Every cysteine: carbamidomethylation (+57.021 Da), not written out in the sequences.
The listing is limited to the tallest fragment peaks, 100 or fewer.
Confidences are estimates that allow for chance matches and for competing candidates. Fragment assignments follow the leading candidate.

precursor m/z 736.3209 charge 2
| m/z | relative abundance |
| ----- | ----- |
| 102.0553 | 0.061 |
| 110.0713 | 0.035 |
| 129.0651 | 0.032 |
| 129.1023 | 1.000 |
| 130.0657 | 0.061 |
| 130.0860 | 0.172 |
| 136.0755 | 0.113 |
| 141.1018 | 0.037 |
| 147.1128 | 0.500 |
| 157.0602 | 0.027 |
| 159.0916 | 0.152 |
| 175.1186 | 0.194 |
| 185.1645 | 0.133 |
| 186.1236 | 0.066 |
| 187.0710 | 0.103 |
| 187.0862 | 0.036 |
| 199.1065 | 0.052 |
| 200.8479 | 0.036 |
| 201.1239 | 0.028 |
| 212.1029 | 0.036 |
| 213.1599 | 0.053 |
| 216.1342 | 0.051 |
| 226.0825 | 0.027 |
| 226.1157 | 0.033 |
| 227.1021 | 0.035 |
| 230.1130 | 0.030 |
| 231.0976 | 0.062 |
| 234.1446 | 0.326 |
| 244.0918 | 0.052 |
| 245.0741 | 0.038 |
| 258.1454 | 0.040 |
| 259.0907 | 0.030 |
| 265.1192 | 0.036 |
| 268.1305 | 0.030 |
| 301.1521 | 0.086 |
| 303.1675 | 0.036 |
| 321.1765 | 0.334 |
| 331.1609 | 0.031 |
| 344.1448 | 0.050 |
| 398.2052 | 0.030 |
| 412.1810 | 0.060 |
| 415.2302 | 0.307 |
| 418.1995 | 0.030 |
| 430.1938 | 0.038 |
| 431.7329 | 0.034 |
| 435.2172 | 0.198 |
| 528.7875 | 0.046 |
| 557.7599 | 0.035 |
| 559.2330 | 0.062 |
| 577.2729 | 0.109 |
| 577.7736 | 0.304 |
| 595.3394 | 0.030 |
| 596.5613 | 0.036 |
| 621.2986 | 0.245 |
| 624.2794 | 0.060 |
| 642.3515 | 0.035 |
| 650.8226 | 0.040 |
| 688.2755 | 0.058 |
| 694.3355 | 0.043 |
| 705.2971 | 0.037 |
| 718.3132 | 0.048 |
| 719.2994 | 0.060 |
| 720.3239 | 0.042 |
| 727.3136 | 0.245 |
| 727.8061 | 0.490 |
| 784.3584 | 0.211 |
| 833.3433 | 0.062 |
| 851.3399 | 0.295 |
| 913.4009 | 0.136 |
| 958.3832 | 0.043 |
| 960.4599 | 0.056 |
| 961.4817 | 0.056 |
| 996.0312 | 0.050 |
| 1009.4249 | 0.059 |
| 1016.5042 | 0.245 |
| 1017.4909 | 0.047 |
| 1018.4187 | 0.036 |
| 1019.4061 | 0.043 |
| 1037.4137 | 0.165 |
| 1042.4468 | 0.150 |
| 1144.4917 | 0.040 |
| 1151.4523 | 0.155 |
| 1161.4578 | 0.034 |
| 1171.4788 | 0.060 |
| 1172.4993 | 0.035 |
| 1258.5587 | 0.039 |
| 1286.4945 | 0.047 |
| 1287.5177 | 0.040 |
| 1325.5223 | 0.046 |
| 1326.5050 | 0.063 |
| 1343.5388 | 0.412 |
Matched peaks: 129.1023 is y1-H2O, 147.1128 is y1, 727.8061 is p-NH3(2+), 1343.5388 is y11, 321.1765 is y3, 234.1446 is y2, 851.3399 is b7, 621.2986 is y5, 727.3136 is p-H2O(2+), 784.3584 is y6, 435.2172 is y4, 130.0860 is y1-NH3, 1037.4137 is b8, 1151.4523 is b9, 159.0916 is imm W, 1042.4468 is y8, 913.4009 is y7, 136.0755 is imm Y, 301.1521 is b3, 186.1236 is b2, 1326.5050 is y11-NH3, 231.0976 is internal EE-CO, 559.2330 is b5, 102.0553 is imm E, 412.1810 is b4-H2O, 1171.4788 is y9, 1009.4249 is a8, 688.2755 is b6, 216.1342 is y2-H2O, 1286.4945 is y10, 1325.5223 is b11, 1019.4061 is b8-H2O, 245.0741 is internal DE, 430.1938 is b4, 303.1675 is y3-H2O, 418.1995 is y4-NH3, 259.0907 is internal EE
Candidates, best first:
* KGDEEEYWNSSK (confidence 99%)
Matched intensity: 66%
Bonds covered: 11 of 11
Taxon: Homo sapiens
Observed mass: 1470.627 Da
Order not shown by the fragments: none

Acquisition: Source species: Homo sapiens. The sample: run type: fraction series; strain: Hep3B; material: cells; health: hepatocellular carcinoma; method: Q Exactive, data-dependent LC-MS/MS; fraction: fraction 14. Fragmented using HCD.